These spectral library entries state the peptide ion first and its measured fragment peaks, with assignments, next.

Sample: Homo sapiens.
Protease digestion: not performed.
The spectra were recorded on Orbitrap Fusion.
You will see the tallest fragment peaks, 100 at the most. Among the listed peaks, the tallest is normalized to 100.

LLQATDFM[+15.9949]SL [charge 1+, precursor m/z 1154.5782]
ion at 146.504, 13
ion at 146.535, 11
ion at 146.542, 11
ion at 146.550, 16
ion at 146.558, 22
ion at 146.565, 19
ion at 146.573, 19
ion at 146.581, 29
ion at 146.589, 36
ion at 146.596, 75
ion at 146.605, 100
ion at 146.622, 91
ion at 146.631, 63
ion at 146.638, 37
ion at 146.646, 28
ion at 146.654, 22
ion at 146.662, 19
ion at 146.669, 12
ion at 146.678, 15
ion at 146.685, 13
ion at 146.693, 11
ion at 146.700, 12
ion at 173.483, 14
ion at 197.086, 7
ion at 199.070, 7
ion at 199.180, 19 = a2
ion at 200.103, 13
ion at 214.086, 19
ion at 217.083, 13
ion at 227.175, 16 = b2
ion at 242.150, 10
ion at 265.130, 8
ion at 266.114, 13
ion at 283.142, 10
ion at 295.112, 10
ion at 318.145, 14
ion at 346.141, 9 = int TDF-H2O
ion at 355.234, 34 = b3
ion at 364.150, 17 = int TDF
ion at 366.142, 11
ion at 366.168, 15 = y3
ion at 381.139, 12
ion at 399.151, 12
ion at 410.137, 12 = int DFM[+15.9949]
ion at 414.240, 12
ion at 416.178, 21 = int QATD
ion at 426.271, 15 = b4
ion at 435.418, 9
ion at 506.894, 12
ion at 626.401, 30
ion at 636.867, 12
ion at 642.344, 12 = b6
ion at 719.865, 13
ion at 729.313, 12 = y6
ion at 789.414, 16 = b7
ion at 800.353, 22 = y7
ion at 874.526, 45
ion at 876.515, 13
ion at 896.502, 22
ion at 902.529, 16
ion at 928.406, 25 = y8
ion at 936.450, 56 = b8
ion at 1005.472, 22 = b9-H2O
ion at 1023.483, 40 = b9
ion at 1090.592, 18
ion at 1136.568, 28 = p-H2O
Posterior probability: 0.99

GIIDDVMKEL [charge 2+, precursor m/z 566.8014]
ion at 83.310, 2
ion at 83.839, 2
ion at 84.044, 3 = imm(E-H2O)
ion at 84.081, 4 = imm(K-NH3)
ion at 85.148, 2
ion at 86.097, 69 = imm(L/I)
ion at 89.060, 3
ion at 106.517, 2
ion at 107.505, 2
ion at 111.313, 2
ion at 120.081, 4
ion at 128.907, 2
ion at 129.103, 20
ion at 132.103, 13 = y1
ion at 136.071, 2
ion at 136.077, 7
ion at 143.119, 41 = a2
ion at 168.398, 2
ion at 171.114, 13 = b2
ion at 173.129, 3
ion at 173.479, 9
ion at 173.489, 2
ion at 173.713, 2
ion at 175.088, 3
ion at 195.618, 2
ion at 201.124, 4 = int ID-CO
ion at 229.119, 3 = int ID
ion at 240.136, 2
ion at 242.151, 2
ion at 243.135, 5 = y2-H2O
ion at 260.145, 9 = int MK
ion at 261.145, 3 = y2
ion at 269.098, 2
ion at 270.687, 2
ion at 279.158, 4
ion at 284.199, 7 = b3
ion at 285.534, 2
ion at 295.167, 2
ion at 311.149, 6
ion at 323.149, 3
ion at 330.132, 9 = int DDV
ion at 344.148, 9 = int IDD
ion at 349.551, 2
ion at 389.188, 3 = int MKE
ion at 389.243, 10 = y3
ion at 481.751, 11 = y8 2+
ion at 501.253, 3 = b9 2+
ion at 501.768, 6
ion at 520.284, 12 = y4
ion at 557.796, 6 = p-H2O 2+
ion at 572.908, 3
ion at 619.351, 6 = y5
ion at 718.314, 6
ion at 734.383, 10 = y6
ion at 744.365, 8 = b7
ion at 797.441, 3
ion at 831.398, 10 = y7-H2O
ion at 849.409, 40 = y7
ion at 872.459, 13 = b8
ion at 889.443, 5
ion at 911.486, 5
ion at 962.495, 41 = y8
ion at 1000.468, 5
ion at 1001.504, 42 = b9
ion at 1132.601, 100 = p
Posterior probability: 0.99

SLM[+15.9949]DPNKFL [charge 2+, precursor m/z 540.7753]
ion at 84.081, 2 = imm(K-NH3)
ion at 86.097, 9 = imm(L/I)
ion at 87.056, 1 = imm(N)
ion at 110.072, 4
ion at 120.082, 8 = imm(F)
ion at 132.103, 5 = y1
ion at 173.130, 14 = a2
ion at 173.486, 1
ion at 201.125, 3 = b2
ion at 212.105, 2 = int PN
ion at 251.152, 1
ion at 257.199, 5
ion at 263.072, 3 = int M[+15.9949]D
ion at 279.173, 5 = y2
ion at 323.174, 3
ion at 340.201, 4 = int PNK
ion at 348.162, 1 = b3
ion at 407.269, 1 = y3
ion at 463.191, 2 = b4
ion at 484.216, 2
ion at 487.271, 2 = int PNKF
ion at 618.367, 5 = y5
ion at 674.405, 1
ion at 733.395, 4 = y6
ion at 749.337, 2
ion at 787.489, 1
ion at 802.384, 9 = b7
ion at 880.431, 11 = y7
ion at 909.452, 3
ion at 921.454, 7 = a8
ion at 932.426, 2 = b8-NH3
ion at 949.452, 21 = b8
ion at 1062.520, 4
ion at 1080.554, 100 = p
Posterior probability: 0.99

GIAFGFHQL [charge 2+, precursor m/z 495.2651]
ion at 84.044, 1 = imm(Q-NH3)
ion at 86.096, 78 = imm(L/I)
ion at 90.055, 6
ion at 110.071, 27 = imm(H)
ion at 120.081, 15 = imm(F)
ion at 129.102, 2
ion at 132.102, 3 = y1
ion at 136.076, 1
ion at 138.066, 1
ion at 143.118, 43 = a2
ion at 155.093, 1
ion at 157.134, 2 = int IA-CO
ion at 171.113, 24 = b2
ion at 173.128, 7
ion at 173.479, 2
ion at 181.097, 1
ion at 185.128, 2 = int IA
ion at 189.124, 1
ion at 191.118, 6 = int AF-CO
ion at 199.108, 1
ion at 199.181, 2
ion at 201.124, 3
ion at 203.139, 21
ion at 219.113, 3 = int AF
ion at 227.176, 2
ion at 235.119, 3
ion at 242.150, 16 = b3
ion at 243.134, 2 = y2-NH3
ion at 249.099, 2
ion at 260.161, 1 = y2
ion at 266.125, 4 = int HQ
ion at 274.130, 2
ion at 276.135, 1 = int AFG
ion at 279.121, 2
ion at 279.145, 1
ion at 285.135, 2 = int FH
ion at 294.181, 3
ion at 312.192, 3
ion at 320.244, 2
ion at 324.146, 3
ion at 342.156, 4 = int GFH
ion at 344.198, 1
ion at 346.225, 3
ion at 348.193, 1
ion at 361.200, 1
ion at 361.224, 2 = a4
ion at 362.183, 2
ion at 364.235, 27
ion at 379.209, 2 = y3-H2O
ion at 380.759, 2
ion at 389.219, 2 = b4
ion at 394.756, 8
ion at 395.229, 2
ion at 397.220, 8 = y3
ion at 418.245, 1 = a5
ion at 425.277, 3
ion at 431.240, 2
ion at 437.301, 3
ion at 446.241, 2 = b5
ion at 449.251, 1
ion at 451.298, 33
ion at 461.231, 2
ion at 470.214, 2 = int GFHQ
ion at 486.816, 2
ion at 532.268, 3
ion at 538.360, 2
ion at 544.288, 2 = y4
ion at 544.326, 5
ion at 560.263, 4
ion at 562.336, 6
ion at 566.109, 1
ion at 566.273, 1
ion at 601.312, 28 = y5
ion at 617.283, 1
ion at 631.397, 1
ion at 642.384, 4
ion at 647.426, 5
ion at 651.446, 3
ion at 657.409, 11
ion at 675.419, 29
ion at 688.323, 3
ion at 702.432, 2
ion at 730.368, 1 = b7
ion at 731.358, 2 = y6-NH3
ion at 748.380, 34 = y6
ion at 760.510, 6
ion at 770.491, 2
ion at 780.813, 2
ion at 787.470, 2
ion at 788.504, 100
ion at 789.465, 2
ion at 801.496, 1
ion at 802.389, 2 = y7-NH3
ion at 819.416, 66 = y7
ion at 857.495, 1
ion at 901.588, 18
ion at 958.773, 1
ion at 971.510, 4
ion at 972.385, 1
ion at 989.527, 22 = p
Posterior probability: 0.99

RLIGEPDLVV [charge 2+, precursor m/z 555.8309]
ion at 86.096, 15 = imm(L/I)
ion at 89.071, 3
ion at 118.086, 6 = y1
ion at 120.081, 3
ion at 136.076, 12
ion at 166.050, 1
ion at 183.077, 3
ion at 200.103, 5
ion at 213.087, 4 = int PD
ion at 217.155, 7 = y2
ion at 225.171, 1
ion at 233.165, 1
ion at 235.108, 1
ion at 281.150, 10
ion at 287.151, 2
ion at 315.130, 1
ion at 326.171, 2 = int PDL
ion at 383.277, 2 = b3
ion at 402.178, 1
ion at 419.204, 1
ion at 440.298, 1 = b4
ion at 488.335, 1
ion at 516.329, 1
ion at 524.319, 2
ion at 530.236, 1
ion at 541.346, 4 = a5
ion at 542.318, 2 = y5
ion at 552.315, 2 = b5-NH3
ion at 569.341, 18 = b5
ion at 618.300, 6
ion at 631.357, 1
ion at 683.421, 1
ion at 689.372, 3
ion at 692.408, 2
ion at 697.404, 1
ion at 709.435, 8
ion at 717.367, 6
ion at 763.411, 1 = b7-H2O
ion at 764.392, 6 = b7-NH3
ion at 781.420, 81 = b7
ion at 794.419, 1
ion at 796.471, 7
ion at 802.456, 8
ion at 812.430, 2
ion at 830.451, 29
ion at 849.380, 2
ion at 866.508, 6 = a8
ion at 894.502, 100 = b8
ion at 911.497, 27
ion at 947.568, 1
ion at 965.519, 2
ion at 965.573, 6 = a9
ion at 975.563, 2 = b9-H2O
ion at 976.488, 2
ion at 993.567, 66 = b9
ion at 1021.548, 1
ion at 1022.529, 3
ion at 1092.642, 2
ion at 1093.568, 2
ion at 1110.596, 52
Posterior probability: 0.99